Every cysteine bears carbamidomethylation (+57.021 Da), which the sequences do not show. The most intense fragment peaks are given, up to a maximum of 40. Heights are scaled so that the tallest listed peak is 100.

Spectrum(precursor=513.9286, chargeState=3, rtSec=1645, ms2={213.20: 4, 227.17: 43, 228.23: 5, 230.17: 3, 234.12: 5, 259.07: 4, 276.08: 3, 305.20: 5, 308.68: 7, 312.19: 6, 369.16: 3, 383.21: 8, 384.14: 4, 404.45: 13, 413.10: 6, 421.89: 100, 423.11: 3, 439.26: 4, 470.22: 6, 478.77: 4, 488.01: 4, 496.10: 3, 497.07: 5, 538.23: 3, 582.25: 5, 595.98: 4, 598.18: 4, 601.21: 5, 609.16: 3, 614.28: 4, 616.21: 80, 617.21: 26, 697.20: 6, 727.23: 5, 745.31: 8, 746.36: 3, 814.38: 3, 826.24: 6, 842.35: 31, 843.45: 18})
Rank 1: TKEEILEDCFKK (0.99)
Modifications: only the fixed ones; Formula: C67H110N16O23S; Cleavages seen: 4 of 11; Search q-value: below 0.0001; Measured neutral mass: 1538.764 Da
Annotated peaks:
mz,ion
826.24,y6
230.17,b2
488.01,b4
601.21,b5
404.45,y6-H2O++
421.89,y3 or b7++

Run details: The sample originates from Bacillus subtilis subsp. subtilis NCIB 3610 = ATCC 6051 = DSM 10. Conditions of this sample: strain: NCIB 3610; material: pellicle biofilm cells; time: 28 h. The protease here was trypsin. Frag. method: HCD. Fragment tolerance: 0.5 m/z.